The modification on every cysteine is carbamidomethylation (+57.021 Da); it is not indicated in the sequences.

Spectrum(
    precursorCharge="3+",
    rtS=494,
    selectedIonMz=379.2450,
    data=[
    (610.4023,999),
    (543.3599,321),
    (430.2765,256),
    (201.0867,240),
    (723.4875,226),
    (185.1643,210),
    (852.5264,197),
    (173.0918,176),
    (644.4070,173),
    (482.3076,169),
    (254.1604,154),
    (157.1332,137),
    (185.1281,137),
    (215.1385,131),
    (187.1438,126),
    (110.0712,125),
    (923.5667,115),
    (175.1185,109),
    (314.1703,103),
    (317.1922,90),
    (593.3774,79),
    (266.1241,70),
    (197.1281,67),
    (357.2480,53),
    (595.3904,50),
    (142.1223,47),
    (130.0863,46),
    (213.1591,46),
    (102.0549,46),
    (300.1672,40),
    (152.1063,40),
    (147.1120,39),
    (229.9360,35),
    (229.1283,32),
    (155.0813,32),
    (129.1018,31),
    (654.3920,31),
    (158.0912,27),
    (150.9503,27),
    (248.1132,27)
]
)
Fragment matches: [(102.05, "imm(E)"), (129.10, "y1-H2O"), (130.09, "y1-NH3"), (147.11, "y1"), (185.16, "a2"), (213.16, "b2"), (314.17, "internal LAE"), (357.25, "y3"), (593.38, "y5-NH3"), (610.40, "y5"), (723.49, "y6"), (852.53, "y7"), (923.57, "y8")]
ID: VLAEIPRPLK (99%)
Modified residues: none
Chemical formula: C53H94N14O13
Calculated monoisotopic mass: 1134.7125 Da
Backbone bonds with an ion: 6 of 9
Neutral mass: 1134.713 Da

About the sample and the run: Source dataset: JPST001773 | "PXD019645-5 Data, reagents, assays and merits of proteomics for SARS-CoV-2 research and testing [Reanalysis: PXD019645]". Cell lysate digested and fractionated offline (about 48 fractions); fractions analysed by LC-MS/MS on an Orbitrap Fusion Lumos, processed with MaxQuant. Digestion of the proteins employed trypsin. Note that the instrument was Orbitrap Fusion Lumos.